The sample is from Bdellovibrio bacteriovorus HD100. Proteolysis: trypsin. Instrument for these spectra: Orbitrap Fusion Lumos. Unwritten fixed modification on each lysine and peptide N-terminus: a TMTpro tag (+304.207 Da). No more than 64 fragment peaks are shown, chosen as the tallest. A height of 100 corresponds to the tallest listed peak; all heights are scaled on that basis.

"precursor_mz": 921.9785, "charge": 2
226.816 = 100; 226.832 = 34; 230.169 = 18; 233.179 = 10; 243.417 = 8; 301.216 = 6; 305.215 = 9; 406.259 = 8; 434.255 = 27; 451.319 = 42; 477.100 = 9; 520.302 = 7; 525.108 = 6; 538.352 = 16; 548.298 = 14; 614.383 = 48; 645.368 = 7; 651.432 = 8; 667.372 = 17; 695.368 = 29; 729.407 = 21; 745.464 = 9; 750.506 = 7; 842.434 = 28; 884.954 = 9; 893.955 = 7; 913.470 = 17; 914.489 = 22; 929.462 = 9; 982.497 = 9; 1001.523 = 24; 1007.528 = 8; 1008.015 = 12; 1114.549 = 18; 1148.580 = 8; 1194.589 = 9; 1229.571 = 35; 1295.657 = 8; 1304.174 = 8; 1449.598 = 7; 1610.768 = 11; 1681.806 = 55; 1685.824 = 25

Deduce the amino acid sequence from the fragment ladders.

The precursor m/z of 921.9785 at charge 2+ translates to a neutral mass of 1841.942 Da.

Stepping through the y ions from the C-terminus, beginning from water plus a proton (19.018):
y1 451.319: +432.301 = K(+304.21)
y2 614.383: +163.064 = Y
y3 729.407: +115.024 = D
y5 914.489: +185.082 = a gap (could be A + N, or G + Q, in either order)
y6 1001.523: +87.034 = S
y7 1148.580: +147.057 = F
y8 1295.657: +147.077 = F
Subtracting the last y ion from MH+: 547.29 = a gap (could be D + Q, or E + N, or G + W, after taking off the terminal +304.21, in either order)

The b series is read from the N-terminus and starts from a proton (1.007):
b1 434.255: +433.248 = E with the terminal +304.21
b2 548.298: +114.043 = N
b3 695.368: +147.070 = F
b4 842.434: +147.066 = F
b5 929.462: +87.028 = S
b7 1114.549: +185.087 = a gap (could be A + N, or G + Q, in either order)
b8 1229.571: +115.022 = D
Mass difference, last b ion to MH+ minus H2O: 595.37 = a gap (could be K(+304.21) + Y, in either order)

Partial sequence: ENFFS<185.087>DYK.

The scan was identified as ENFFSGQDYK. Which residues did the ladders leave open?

GQ weighs 185.080, for the gap of 185.087.
Total: 1841.945 Da calculated, 1841.942 Da from the precursor.

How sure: 99%
Explained peaks: [(451.319, "y1"), (614.383, "y2"), (729.407, "y3"), (914.489, "y5"), (1001.523, "y6"), (1148.580, "y7"), (1295.657, "y8"), (434.255, "b1"), (548.298, "b2"), (695.368, "b3"), (842.434, "b4"), (929.462, "b5"), (1114.549, "b7"), (1229.571, "b8"), (406.259, "a1"), (520.302, "a2"), (667.372, "a3"), (913.470, "precursor-17(2+)"), (305.215, "intact tag")]